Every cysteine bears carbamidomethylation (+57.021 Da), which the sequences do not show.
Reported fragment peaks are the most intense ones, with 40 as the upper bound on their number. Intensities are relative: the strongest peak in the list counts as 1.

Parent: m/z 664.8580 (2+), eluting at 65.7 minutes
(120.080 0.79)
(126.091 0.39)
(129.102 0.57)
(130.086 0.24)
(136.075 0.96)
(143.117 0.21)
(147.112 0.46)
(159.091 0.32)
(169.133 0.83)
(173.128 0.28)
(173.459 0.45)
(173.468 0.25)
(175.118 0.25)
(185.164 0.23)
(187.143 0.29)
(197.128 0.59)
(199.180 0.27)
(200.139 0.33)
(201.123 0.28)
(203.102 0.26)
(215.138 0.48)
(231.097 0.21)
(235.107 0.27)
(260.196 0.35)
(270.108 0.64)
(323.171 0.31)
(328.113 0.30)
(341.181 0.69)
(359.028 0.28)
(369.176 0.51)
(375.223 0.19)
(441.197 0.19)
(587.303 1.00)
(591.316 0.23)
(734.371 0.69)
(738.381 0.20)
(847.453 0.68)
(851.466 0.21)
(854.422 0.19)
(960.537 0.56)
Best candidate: DGPVIIFPDDLK (75%) / DGPVIIFPDDIK (25%)
Observed mass: 1327.701 Da
Fragment assignments for the first candidate:
120.080	imm. F
129.102	y1-H2O
130.086	y1-NH3
147.112	y1
260.196	y2
270.108	b3
328.113	internal-PDD
341.181	a4
369.176	b4
375.223	y3
441.197	internal-PDDL
587.303	y5
734.371	y6
847.453	y7
960.537	y8

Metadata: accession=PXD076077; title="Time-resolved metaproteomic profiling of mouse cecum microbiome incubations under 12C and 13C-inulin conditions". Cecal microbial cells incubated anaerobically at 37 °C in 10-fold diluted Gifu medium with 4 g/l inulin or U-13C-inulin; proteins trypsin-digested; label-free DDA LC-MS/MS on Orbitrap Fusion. Proteolytic enzyme: trypsin. Spectra were recorded on Orbitrap Fusion using HCD fragmentation.